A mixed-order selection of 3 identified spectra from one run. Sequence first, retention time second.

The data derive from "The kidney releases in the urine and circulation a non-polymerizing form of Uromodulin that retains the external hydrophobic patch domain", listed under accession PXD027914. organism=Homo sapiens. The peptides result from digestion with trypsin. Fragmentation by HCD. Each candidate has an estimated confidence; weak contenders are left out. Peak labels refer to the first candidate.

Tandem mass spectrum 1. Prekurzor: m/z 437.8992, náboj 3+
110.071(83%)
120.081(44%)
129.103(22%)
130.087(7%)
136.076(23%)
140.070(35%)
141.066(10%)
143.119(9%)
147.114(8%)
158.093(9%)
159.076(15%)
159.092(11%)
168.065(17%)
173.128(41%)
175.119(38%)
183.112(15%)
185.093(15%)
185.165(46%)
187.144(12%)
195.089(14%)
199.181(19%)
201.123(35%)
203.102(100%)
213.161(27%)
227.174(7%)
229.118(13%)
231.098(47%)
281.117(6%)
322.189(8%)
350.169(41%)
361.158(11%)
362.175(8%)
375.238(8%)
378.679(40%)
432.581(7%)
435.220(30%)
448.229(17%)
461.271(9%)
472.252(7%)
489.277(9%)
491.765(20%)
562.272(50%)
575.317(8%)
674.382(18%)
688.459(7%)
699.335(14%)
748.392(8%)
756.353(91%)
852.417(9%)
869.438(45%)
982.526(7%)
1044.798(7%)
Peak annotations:
203.102 → a2
756.353 → y6
110.071 → imm H
562.272 → y4
231.098 → b2
185.165 → internal-VL-CO
869.438 → y7
350.169 → y5++
378.679 → y6++
175.119 → y1
201.123 → internal-EV-CO
435.220 → y7++
213.161 → internal-VL
491.765 → y8++
199.181 → internal-LL-CO
448.229 → y3
699.335 → y5
195.089 → internal-GH
229.118 → internal-EV
159.092 → imm W
852.417 → y7-NH3
158.093 → y1-NH3
982.526 → y8
227.174 → internal-LL
Ranking:
1. TEVLLGHNSWR | 0.99
Recorded at 39.8 min

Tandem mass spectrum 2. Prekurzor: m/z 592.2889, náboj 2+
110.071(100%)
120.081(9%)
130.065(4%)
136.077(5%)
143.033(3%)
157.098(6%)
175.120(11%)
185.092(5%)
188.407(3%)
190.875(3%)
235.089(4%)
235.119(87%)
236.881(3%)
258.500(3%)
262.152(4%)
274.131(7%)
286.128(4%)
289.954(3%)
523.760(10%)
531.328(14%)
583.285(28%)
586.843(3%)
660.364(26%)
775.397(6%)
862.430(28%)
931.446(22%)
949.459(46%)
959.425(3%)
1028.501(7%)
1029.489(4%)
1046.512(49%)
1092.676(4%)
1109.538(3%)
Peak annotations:
110.071 → imm H
235.119 → b2
1046.512 → y10
949.459 → y9
862.430 → y8
583.285 → p-H2O++
660.364 → y6
931.446 → y9-H2O
531.328 → y5
175.120 → y1
523.760 → y10++
1028.501 → y10-H2O
157.098 → internal-PS-CO
775.397 → y7
185.092 → internal-PS
1029.489 → y10-NH3
262.152 → y2
Ranking:
1. HPSSDEGIVSR | 0.99
Recorded at 99.4 min

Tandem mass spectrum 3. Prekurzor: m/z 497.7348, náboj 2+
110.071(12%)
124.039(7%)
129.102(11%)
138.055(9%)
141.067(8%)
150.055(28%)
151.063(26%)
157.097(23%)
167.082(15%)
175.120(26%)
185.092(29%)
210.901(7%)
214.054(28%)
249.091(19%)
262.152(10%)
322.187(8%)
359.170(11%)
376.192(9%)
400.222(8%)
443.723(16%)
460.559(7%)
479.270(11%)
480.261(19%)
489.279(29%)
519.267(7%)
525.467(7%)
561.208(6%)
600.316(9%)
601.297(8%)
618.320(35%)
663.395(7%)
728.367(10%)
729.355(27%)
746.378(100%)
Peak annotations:
746.378 → y6
618.320 → y5
489.279 → y4
185.092 → b2-CH4SO
729.355 → y6-NH3
175.120 → y1
249.091 → b2
359.170 → y3-NH3
728.367 → y6-H2O
262.152 → y2
600.316 → y5-H2O
376.192 → y3
601.297 → y5-NH3
Ranking:
1. TM[+15.9949]QELNSR | 0.99
Recorded at 13.9 min